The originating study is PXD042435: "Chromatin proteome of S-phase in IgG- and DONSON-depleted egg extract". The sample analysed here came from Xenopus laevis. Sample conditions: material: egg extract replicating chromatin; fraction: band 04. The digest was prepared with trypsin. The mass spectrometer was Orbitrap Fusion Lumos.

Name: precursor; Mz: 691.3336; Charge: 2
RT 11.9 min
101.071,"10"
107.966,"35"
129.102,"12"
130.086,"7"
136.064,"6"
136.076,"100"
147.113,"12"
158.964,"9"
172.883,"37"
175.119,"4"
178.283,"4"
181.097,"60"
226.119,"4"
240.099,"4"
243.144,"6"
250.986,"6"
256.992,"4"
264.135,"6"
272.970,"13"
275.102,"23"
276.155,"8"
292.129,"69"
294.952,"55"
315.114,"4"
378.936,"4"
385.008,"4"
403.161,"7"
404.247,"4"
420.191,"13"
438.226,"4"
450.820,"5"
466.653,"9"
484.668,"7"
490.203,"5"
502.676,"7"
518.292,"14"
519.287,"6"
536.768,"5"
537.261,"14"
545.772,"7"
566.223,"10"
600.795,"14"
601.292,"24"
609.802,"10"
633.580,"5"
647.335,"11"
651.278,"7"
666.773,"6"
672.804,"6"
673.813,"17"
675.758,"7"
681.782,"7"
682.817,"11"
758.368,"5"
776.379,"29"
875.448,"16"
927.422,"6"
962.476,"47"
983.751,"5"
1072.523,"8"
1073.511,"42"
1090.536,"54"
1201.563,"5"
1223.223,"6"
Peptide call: YQQSVEENKEK
Match probability: 99%
Formula: C58H92N16O23
Theoretical neutral mass: 1380.6521 Da
Bonds covered: 10 of 10
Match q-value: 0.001
Peaks accounted for:
m/z 147.113: y1
m/z 276.155: y2
m/z 404.247: y3
m/z 518.292: y4
m/z 647.335: y5
m/z 776.379: y6
m/z 875.448: y7
m/z 438.226: y7^2+
m/z 962.476: y8
m/z 1090.536: y9
m/z 545.772: y9^2+
m/z 609.802: y10^2+
m/z 292.129: b2
m/z 420.191: b3
m/z 129.102: y1-18
m/z 130.086: y1-17
m/z 758.368: y6-18
m/z 1072.523: y9-18
m/z 1073.511: y9-17
m/z 536.768: y9-18^2+
m/z 537.261: y9-17^2+
m/z 1201.563: y10-17
m/z 600.795: y10-18^2+
m/z 601.292: y10-17^2+
m/z 275.102: b2-17
m/z 403.161: b3-17
m/z 264.135: a2
m/z 682.817: prec-17^2+
m/z 243.144: internal NK
m/z 101.071: imm Q
m/z 136.076: imm Y